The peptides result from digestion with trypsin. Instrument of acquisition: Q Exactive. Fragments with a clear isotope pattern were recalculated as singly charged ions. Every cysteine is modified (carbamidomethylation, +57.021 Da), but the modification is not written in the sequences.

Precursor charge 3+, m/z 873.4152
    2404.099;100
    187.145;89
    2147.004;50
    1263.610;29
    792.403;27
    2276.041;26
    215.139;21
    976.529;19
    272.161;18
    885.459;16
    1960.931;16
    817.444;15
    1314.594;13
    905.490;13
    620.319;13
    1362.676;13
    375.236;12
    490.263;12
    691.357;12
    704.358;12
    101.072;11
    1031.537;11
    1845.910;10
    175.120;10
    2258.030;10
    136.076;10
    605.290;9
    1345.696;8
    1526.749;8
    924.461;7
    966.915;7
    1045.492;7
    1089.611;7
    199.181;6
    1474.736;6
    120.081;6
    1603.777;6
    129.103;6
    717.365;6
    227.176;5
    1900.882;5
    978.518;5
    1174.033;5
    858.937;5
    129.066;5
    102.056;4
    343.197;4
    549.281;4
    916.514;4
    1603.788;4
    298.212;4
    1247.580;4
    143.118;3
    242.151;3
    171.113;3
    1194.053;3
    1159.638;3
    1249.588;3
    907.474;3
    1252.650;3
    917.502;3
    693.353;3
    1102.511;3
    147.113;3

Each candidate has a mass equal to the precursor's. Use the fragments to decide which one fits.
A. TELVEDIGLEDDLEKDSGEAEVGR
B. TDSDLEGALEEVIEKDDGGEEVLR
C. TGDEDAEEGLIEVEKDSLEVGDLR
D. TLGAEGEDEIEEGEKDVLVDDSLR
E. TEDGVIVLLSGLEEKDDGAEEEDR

TLGAEGEDEIEEGEKDVLVDDSLR (D). b and y ions matched in the spectrum: 3 for A, 1 for B, 1 for C, 23 for D and 2 for E.

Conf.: firm
Matched peaks: y22 at 2404.099, a2 at 187.145, y19 at 2147.004, y20 at 2276.041, b2 at 215.139, b3 at 272.161, y17 at 1960.931, y7 at 817.444, y3 at 375.236, y4 at 490.263, y6 at 704.358, internal GA-CO at 101.072, y9 at 1031.537, y16 at 1845.910, y1 at 175.120, y20-H2O at 2258.030, y5 at 605.290, y12 at 1345.696, y18++ at 1045.492, y13 at 1474.736, y14 at 1603.777, y21++ at 1174.033, y15++ at 858.937, internal GA at 129.066, Imm-E at 102.056, b4 at 343.197, y8 at 916.514, internal LG-CO at 143.118, internal LGA at 242.151, internal LG at 171.113, y10 at 1159.638